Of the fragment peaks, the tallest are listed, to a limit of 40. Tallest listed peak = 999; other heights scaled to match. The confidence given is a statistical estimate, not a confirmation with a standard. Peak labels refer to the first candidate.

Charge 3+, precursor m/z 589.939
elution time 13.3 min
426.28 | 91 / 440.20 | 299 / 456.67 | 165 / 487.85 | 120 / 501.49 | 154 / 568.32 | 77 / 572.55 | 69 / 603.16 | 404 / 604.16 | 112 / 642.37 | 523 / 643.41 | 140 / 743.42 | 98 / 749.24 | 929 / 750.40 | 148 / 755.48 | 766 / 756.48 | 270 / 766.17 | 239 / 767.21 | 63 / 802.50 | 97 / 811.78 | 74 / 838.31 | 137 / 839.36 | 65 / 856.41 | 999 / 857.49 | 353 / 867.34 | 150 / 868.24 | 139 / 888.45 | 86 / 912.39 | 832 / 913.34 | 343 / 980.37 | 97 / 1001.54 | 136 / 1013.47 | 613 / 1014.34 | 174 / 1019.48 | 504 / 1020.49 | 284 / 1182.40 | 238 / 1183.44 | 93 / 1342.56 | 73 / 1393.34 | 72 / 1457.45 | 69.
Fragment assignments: 426.28 is y3+ +C(+47.98)KK; 749.24 is y5+ +YC(+57.02); 912.39 is y6+ +Y; 456.67 is y6++; 1013.47 is y7+ +T; 642.37 is b5+; 755.48 is b6+ +L; 856.41 is b7+ +T; 1019.48 is b8+ +Y; 1182.40 is b9+ +Y; 1342.56 is b10+ +C(+57.02); 811.78 is b12++ +C(+47.98)K; 568.32 is y4-H2O+; 1001.54 is b8-H2O+; 501.49 is b8-H2O++; 802.50 is b12-H2O++; 643.41 is b5+ isotope; 750.40 is y5+ isotope; 756.48 is b6+ isotope; 857.49 is b7+ isotope; 913.34 is y6+ isotope; 1014.34 is y7+ isotope; 1020.49 is b8+ isotope; 1183.44 is b9+ isotope
Peptide call: LRENELTYYC(+57.02)C(+47.98)KK
Chance of being right: 85%
Lower-ranked matches: none found
Modified residues: carbamidomethylation on C10 and trioxidation on C11; Molecular formula: C74H118N20O26S2; Calculated monoisotopic mass: 1766.7968 Da; Matched intensity: 78%; Backbone bonds with an ion: 7 of 12; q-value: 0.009; Source protein: CD59 glycoprotein (CD59, P13987); Taxon: Homo sapiens; Observed mass: 1766.795 Da

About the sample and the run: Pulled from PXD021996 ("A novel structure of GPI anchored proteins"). The sample originates from Homo sapiens. The study asks how GPI anchors are linked to proteins when the third mannose or its ethanolamine-phosphate is missing. Tagged CD59 was released by PI-PLC from wild type and PIGB-knockout HEK293 cells, purified, and the GPI-linked C-terminal peptide was analysed by LC-MS. Enzyme: trypsin. The mass spectrometer used for acquisition was LTQ Orbitrap Velos. The fragment scans are low resolution (about ±0.5 m/z).